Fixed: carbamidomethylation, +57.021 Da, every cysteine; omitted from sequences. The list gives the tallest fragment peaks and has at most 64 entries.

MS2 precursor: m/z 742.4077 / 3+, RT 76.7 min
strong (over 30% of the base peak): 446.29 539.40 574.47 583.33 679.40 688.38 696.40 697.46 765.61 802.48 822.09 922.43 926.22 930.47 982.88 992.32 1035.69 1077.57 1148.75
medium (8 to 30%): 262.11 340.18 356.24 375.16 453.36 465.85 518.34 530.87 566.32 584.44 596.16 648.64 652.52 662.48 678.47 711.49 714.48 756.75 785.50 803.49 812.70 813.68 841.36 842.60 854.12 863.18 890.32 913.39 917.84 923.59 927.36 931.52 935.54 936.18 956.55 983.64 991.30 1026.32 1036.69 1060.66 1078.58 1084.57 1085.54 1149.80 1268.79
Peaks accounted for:
262.11	y2
375.16	y3
446.29	y4
574.47	y5
688.38	y6
802.48	y7
930.47	y8
465.85	y8^2
1077.57	y9
539.40	y9^2
596.16	y10^2
652.52	y11^2
765.61	y13^2
822.09	y14^2
935.54	y16^2
992.32	y17^2
356.24	b3
583.33	b5
696.40	b6
922.43	b8
1035.69	b9
518.34	b9^2
1148.75	b10
648.64	b11^2
926.22	b16^2
982.88	b17^2
1026.32	b18^2
678.47	b6-H2O
679.40	b6-NH3
584.44	b5+i
697.46	b6+i
803.49	y7+i
923.59	b8+i
931.52	y8+i
1036.69	b9+i
1078.58	y9+i
1149.80	b10+i
Best hit: NQLQVLPELLFQNNQALSR
Assignment confidence: high, 99%
Modified residues: none; Matched intensity: 75%; Backbone bonds with an ion: 15 of 18; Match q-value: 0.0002; Neutral mass: 2224.201 Da

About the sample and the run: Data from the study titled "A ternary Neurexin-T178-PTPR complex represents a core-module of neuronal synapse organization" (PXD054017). The study's record names Mus musculus and Rattus norvegicus. Conditions of this sample: material: brain membrane fraction; treatment: affinity purification with anti-NRX1-3; method: Orbitrap Elite, CID top10. Proteins were digested with trypsin. The spectra were recorded with CID fragmentation. Fragment m/z values are accurate only to about 0.5.